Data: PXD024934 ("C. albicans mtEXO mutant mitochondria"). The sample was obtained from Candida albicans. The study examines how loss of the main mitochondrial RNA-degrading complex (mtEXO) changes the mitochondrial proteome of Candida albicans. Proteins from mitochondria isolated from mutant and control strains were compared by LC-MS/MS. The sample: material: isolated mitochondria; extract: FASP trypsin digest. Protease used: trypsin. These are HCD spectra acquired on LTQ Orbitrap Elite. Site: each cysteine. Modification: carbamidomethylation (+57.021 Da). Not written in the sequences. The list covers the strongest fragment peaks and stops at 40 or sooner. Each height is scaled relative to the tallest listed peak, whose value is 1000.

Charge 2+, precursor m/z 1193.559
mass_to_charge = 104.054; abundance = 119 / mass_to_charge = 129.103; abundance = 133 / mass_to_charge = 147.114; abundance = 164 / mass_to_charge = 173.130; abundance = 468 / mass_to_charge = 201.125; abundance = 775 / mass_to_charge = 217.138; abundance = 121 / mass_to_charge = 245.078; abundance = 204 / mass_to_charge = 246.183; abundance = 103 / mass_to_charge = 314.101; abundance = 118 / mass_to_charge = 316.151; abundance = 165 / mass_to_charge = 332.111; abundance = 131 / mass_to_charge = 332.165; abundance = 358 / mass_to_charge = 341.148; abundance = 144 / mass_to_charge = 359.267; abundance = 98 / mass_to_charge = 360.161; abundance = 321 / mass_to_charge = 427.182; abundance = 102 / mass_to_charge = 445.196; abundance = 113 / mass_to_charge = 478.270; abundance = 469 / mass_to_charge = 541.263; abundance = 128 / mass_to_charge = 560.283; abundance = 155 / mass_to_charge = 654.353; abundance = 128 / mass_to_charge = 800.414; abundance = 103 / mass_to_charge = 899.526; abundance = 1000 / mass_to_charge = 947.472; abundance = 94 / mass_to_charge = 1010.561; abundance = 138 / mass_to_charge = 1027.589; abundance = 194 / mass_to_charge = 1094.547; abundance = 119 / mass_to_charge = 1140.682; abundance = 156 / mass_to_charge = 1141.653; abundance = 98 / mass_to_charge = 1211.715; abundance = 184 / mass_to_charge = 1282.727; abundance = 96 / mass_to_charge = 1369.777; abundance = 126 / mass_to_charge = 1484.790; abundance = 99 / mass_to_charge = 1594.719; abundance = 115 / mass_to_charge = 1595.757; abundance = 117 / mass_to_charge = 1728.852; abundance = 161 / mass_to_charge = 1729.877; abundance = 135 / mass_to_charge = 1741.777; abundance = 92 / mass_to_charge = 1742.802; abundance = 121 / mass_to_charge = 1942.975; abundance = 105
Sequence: SLDESLFDEQQFFANHPAYK 99%
Modifications: none | Formula: C109H152N26O35 | Share of listed intensity explained: 41% | Bonds covered: 10 of 19 | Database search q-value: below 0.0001 | Order not shown by the fragments: S1-L2, S5-L6, D8-Q11, A14-H16, P17-Y19
Fragment ions:
129.103 y1-H2O
147.114 y1
173.130 a2
201.125 b2
314.101 int(DES-H2O)
316.151 b3
332.111 int(DES)
427.182 b4-H2O
445.196 b4
478.270 y4
800.414 y7
947.472 y8
1094.547 y9
1594.719 y13
1741.777 y14
Another precursor seems to contribute: TVMIDVDEDSAALQPENSIIVK, charge 2, m/z 1194.11; its peaks: y2 246.183, b3 332.165, y3 359.267, y8 899.526, y9 1027.589, y13 1369.777, y18 1942.975